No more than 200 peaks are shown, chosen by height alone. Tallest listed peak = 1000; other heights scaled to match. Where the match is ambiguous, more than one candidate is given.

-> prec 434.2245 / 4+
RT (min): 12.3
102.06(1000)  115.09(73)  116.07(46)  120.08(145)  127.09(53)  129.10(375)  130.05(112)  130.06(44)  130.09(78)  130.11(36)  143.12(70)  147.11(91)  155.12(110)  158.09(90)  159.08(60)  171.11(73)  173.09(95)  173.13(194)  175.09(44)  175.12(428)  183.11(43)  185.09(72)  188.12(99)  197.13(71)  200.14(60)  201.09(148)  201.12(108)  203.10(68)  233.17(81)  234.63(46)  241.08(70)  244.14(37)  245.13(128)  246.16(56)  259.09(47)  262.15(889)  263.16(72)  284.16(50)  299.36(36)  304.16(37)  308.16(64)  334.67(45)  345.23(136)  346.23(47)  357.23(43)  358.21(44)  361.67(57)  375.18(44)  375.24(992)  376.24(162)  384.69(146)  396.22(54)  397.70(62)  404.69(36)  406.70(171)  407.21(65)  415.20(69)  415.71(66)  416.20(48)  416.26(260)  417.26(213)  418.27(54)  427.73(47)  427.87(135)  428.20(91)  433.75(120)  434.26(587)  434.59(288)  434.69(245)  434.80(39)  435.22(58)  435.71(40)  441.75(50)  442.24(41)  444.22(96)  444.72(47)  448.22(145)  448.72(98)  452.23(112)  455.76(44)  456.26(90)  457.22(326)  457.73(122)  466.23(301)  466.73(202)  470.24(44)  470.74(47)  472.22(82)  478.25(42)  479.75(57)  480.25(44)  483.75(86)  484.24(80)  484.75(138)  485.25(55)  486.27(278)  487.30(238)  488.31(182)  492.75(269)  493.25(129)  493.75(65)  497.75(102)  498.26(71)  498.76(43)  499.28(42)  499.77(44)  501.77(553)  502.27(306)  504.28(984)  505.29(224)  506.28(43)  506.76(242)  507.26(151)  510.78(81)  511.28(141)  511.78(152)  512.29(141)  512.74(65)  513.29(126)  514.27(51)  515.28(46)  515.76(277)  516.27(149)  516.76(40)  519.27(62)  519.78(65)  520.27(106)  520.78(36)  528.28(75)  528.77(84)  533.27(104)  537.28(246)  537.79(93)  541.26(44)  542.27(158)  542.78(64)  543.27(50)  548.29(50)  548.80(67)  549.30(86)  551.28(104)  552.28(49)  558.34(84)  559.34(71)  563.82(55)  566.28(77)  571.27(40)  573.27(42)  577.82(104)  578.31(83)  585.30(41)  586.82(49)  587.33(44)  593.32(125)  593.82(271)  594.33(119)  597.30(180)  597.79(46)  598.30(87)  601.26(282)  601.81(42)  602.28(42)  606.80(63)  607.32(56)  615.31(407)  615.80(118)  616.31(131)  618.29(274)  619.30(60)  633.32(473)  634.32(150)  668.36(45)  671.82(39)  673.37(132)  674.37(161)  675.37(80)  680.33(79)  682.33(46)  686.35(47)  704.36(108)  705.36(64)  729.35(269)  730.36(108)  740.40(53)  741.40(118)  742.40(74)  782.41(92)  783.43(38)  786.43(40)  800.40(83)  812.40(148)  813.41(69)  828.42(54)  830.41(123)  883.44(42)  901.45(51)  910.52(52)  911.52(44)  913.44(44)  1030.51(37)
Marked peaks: immonium E = 102.06, internal-VA-28 = 143.12, y1-17 = 158.09, internal-VA = 171.11, internal-AE-28 = 173.09, internal-TV-28 = 173.13, y1 = 175.12, internal-TV-18 = 183.11, internal-TT-18 = 185.09, y3^2 = 188.12, internal-AE = 201.09, internal-TV = 201.12, internal-TT = 203.10, internal-EE-18 = 241.08, y2-18 = 244.14, y2-17 = 245.13, internal-EE = 259.09, y2 = 262.15, y2+i = 263.16, y5-18^2 = 308.16, y3-18 = 357.23, y3-17 = 358.21, y3 = 375.24, y3+i = 376.24, b7-18^2 = 406.70, b7-18^2+i = 407.21, a4 = 444.22, b8-18^2 = 457.22, b8-18^2+i = 457.73, b8^2 = 466.23, b8^2+i = 466.73, b4 = 472.22, y4-18 = 486.27, y4 = 504.28, y4+i = 505.29, b9-18^2 = 506.76, b9-18^2+i = 507.26, b9^2 = 515.76, b9^2+i = 516.27, b10-18^2 = 542.27, b10^2 = 551.28, b5 = 601.26, b11-18^2 = 606.80, y5-18 = 615.31, b11^2 = 615.80, y5-18+i = 616.31, y5 = 633.32, y5+i = 634.32, b12-17^2 = 671.82, b12^2 = 680.33, y6-18 = 686.35, y6 = 704.36, b6 = 729.35, b6+i = 730.36, b7-18 = 812.40, b7 = 830.41, b8-18 = 913.44
Best candidate: GREEEKTTVAEELSR
Match confidence: very high
Modified residues: none; Elemental formula: C70H120N22O29; Calculated monoisotopic mass: 1732.8592 Da; Intensity explained: 46%; Bond coverage: 11 of 14; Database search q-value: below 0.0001; From protein: Uncharacterized protein (C3Y92_08095, A0A4V0YQR2); Protein positions: 107-121; Precursor neutral mass: 1732.869 Da
Probable co-eluting peptide: KAPGTGIDAAAVAR, charge 3, m/z 433.25; its peaks: b2 = 200.14, y2 = 246.16, y3 = 345.23, y4 = 416.26, y5 = 487.30, b6 = 512.29, y6 = 558.34, b8 = 740.40

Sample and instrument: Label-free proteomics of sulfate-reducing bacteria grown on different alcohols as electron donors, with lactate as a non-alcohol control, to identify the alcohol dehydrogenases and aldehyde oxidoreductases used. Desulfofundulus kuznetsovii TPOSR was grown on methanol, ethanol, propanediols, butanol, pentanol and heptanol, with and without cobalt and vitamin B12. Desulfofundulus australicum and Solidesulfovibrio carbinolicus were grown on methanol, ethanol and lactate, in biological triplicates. Cleavage enzyme: trypsin. The instrument was Orbitrap Exploris 480, and the fragmentation method was HCD.